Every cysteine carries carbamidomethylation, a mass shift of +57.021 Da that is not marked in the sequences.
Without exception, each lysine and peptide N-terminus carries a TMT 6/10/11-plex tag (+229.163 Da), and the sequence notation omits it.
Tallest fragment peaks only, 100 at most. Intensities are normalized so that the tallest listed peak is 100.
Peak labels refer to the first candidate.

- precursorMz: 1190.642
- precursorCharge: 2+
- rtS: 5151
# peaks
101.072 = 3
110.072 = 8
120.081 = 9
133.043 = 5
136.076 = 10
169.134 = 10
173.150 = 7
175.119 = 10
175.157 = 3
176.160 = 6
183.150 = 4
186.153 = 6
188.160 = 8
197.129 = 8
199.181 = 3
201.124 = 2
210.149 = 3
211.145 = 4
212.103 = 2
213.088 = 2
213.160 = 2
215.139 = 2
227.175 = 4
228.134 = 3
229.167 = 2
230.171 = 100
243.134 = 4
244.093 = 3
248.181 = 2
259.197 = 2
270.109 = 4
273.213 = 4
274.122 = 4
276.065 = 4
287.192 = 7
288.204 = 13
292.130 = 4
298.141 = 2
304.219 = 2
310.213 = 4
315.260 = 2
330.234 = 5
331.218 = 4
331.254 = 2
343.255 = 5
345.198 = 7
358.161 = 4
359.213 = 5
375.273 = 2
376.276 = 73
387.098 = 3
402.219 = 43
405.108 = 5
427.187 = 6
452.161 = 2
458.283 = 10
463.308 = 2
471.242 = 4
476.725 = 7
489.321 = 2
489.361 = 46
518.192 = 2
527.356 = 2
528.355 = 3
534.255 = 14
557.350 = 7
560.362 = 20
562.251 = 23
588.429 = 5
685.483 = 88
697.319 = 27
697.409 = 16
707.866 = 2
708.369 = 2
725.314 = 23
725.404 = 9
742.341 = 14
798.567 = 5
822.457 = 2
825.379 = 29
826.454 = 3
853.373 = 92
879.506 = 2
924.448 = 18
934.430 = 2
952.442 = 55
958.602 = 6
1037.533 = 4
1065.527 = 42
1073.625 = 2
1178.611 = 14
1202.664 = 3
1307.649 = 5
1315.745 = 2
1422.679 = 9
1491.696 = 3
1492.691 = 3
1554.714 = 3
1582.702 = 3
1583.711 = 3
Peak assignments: 101.072 = Q immonium, 133.043 = C(cam) immonium, 136.076 = Y immonium, 169.134 = int(PV-CO), 183.150 = int(IP-CO), 197.129 = int(PV), 199.181 = int(LI-CO), 211.145 = int(IP), 213.160 = int(VL), 215.139 = int(IE-CO), 227.175 = int(LI), 228.134 = int(QV), 230.171 = cleaved tag, 243.134 = int(IE), 259.197 = a1, 274.122 = int(CI), 276.065 = int(DC), 287.192 = b1, 292.130 = int(YQ), 310.213 = int(IPV), 358.161 = int(IED), 376.276 = y1, 387.098 = int(EDC-H2O), 402.219 = b2, 405.108 = int(EDC), 452.161 = int(CYQ), 489.361 = y2, 518.192 = int(IEDC), 534.255 = a3, 562.251 = b3, 588.429 = y3, 685.483 = y4, 697.319 = a4, 725.314 = b4, 798.567 = y5, 825.379 = a5, 853.373 = b5, 924.448 = a6, 934.430 = b6-H2O, 952.442 = b6, 958.602 = y6, 1037.533 = a7, 1065.527 = b7, 1073.625 = y7, 1178.611 = b8, 1202.664 = y8, 1307.649 = b9, 1315.745 = y9, 1422.679 = b10, 1554.714 = a11, 1582.702 = b11, 1583.711 = b11 13C
Suggested sequence: GDCYQVLIEDCIPVLK
ID confidence: 0.99
Modified residues: only the fixed ones | Bond coverage: 15 of 15 | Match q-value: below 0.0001 | From protein: Spermine synthase (Sms, P97355) | Protein positions: 246-261 | Protein's organism: Mus musculus | Observed mass: 2379.269 Da | Residues whose order the peaks leave open: none

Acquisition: The biological source of the sample is Mus musculus. The sample: material: skeletal muscle. Digestion of the proteins employed trypsin. The peptides were measured on Q Exactive HF.